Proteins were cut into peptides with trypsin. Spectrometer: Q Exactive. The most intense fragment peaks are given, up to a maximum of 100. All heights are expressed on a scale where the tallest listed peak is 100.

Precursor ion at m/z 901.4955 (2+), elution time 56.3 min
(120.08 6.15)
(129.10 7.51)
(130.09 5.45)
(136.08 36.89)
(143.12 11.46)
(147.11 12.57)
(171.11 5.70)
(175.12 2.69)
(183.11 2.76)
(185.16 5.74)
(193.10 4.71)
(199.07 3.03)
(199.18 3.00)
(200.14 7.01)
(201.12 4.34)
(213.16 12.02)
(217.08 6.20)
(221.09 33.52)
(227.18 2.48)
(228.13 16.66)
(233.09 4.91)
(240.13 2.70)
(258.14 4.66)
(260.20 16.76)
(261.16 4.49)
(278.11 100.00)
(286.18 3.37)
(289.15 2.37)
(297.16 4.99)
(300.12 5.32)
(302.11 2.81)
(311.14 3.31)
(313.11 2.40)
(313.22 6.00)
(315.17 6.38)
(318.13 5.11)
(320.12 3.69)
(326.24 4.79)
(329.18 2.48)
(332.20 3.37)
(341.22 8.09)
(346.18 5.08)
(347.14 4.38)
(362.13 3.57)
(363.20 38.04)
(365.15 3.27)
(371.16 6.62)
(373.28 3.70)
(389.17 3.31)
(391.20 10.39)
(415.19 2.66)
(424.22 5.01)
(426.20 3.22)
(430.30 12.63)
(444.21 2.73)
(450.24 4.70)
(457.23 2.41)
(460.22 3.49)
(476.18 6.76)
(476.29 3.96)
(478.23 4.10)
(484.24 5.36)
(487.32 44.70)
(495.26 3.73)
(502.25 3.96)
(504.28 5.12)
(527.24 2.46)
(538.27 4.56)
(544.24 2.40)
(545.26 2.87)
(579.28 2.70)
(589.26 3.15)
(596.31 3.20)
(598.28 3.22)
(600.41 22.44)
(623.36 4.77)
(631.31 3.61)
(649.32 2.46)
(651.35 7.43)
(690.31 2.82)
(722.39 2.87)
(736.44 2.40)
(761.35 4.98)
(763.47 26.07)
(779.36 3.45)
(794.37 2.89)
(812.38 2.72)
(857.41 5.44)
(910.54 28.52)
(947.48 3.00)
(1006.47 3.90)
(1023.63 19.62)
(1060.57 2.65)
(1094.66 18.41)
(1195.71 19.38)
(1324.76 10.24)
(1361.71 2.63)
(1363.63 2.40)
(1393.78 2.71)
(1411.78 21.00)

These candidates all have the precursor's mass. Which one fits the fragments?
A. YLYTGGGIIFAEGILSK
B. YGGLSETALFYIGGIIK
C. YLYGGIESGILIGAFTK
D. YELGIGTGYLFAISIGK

YGGLSETALFYIGGIIK (B). b and y ions matched in the spectrum: 2 for A, 18 for B, 1 for C and 1 for D.

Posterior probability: 0.99
Fragment matches:
imm(F)	120.08
y1-H2O	129.10
y1-NH3	130.09
imm(Y)	136.08
int GL-CO	143.12
y1	147.11
int GL	171.11
int LS-H2O	183.11
a2	193.10
int SE-H2O	199.07
int II-CO	199.18
int LS	201.12
int SE	217.08
b2	221.09
int II	227.18
int GGL	228.13
int GLS-H2O	240.13
int GLS	258.14
y2	260.20
int LF	261.16
b3	278.11
int TAL	286.18
int SET-H2O	300.12
int FY	311.14
int GGLS	315.17
int SET	318.13
int ALF	332.20
int IGGI	341.22
a4	363.20
y3	373.28
int SETA	389.17
b4	391.20
int LFY	424.22
y4	430.30
a5	450.24
b5-H2O	460.22
b5	478.23
y5	487.32
int ALFY	495.26
b6-H2O	589.26
y6	600.41
b7-H2O	690.31
b8-H2O	761.35
y7	763.47
b8	779.36
y8	910.54
y9	1023.63
y10	1094.66
y11	1195.71
y12	1324.76
y13-H2O	1393.78
y13	1411.78